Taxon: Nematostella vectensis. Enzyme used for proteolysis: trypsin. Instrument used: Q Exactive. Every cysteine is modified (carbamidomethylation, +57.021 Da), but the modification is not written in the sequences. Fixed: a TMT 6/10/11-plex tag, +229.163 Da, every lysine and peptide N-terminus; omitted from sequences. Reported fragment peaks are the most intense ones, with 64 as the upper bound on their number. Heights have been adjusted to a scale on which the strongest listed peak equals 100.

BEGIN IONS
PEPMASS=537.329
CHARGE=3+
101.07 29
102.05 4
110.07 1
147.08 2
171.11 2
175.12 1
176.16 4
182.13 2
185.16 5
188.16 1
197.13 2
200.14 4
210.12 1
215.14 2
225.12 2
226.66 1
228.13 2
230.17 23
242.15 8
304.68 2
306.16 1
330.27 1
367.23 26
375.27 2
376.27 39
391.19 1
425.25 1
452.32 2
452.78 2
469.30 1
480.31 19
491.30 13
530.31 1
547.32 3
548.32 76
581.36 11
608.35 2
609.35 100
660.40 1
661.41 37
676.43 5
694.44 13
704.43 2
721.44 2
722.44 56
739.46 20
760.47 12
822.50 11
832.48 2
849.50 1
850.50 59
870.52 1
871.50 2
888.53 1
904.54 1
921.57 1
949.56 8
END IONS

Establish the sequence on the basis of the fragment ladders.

Precursor m/z 537.329, charge 3+, neutral mass 1608.965 Da.

Take water plus a proton (19.018) as the start and read the y series from the C-terminus:
y1 376.27: +357.25 = K(+229.16)
y2 491.30: +115.03 = D
y3 548.32: +57.02 = G
y4 661.41: +113.09 = L/I
y5 760.47: +99.06 = V
y6 888.53: +128.06 = Q
Between the last y ion and the whole peptide (MH+): 721.44 = an unresolved gap

b ladder, read from the N-terminal end, beginning with a proton (1.007):
b1 367.23: +366.22 = H with the terminal +229.16
b2 480.31: +113.08 = L/I
b3 609.35: +129.04 = E
b4 722.44: +113.09 = L/I
b5 850.50: +128.06 = Q
b6 949.56: +99.06 = V

Result: HIEIQVIGDK, 1608.960 Da (calculated). The steps do not tell L from I, so the letters chosen there are not shown by the ladders.

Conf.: very strong, 99%
Ion assignments: 376.27: y1 | 491.30: y2 | 548.32: y3 | 661.41: y4 | 760.47: y5 | 888.53: y6 | 367.23: b1 | 480.31: b2 | 609.35: b3 | 722.44: b4 | 850.50: b5 | 949.56: b6 | 530.31: y3-H2O | 870.52: y6-H2O | 871.50: y6-NH3 | 704.43: b4-H2O | 832.48: b5-H2O | 452.32: a2 | 581.36: a3 | 694.44: a4 | 822.50: a5 | 921.57: a6 | 171.11: internal-IG | 200.14: internal-QV-CO | 228.13: internal-QV | 242.15: internal-IQ | 101.07: Q immonium | 102.05: E immonium | 110.07: H immonium | 230.17: tag ion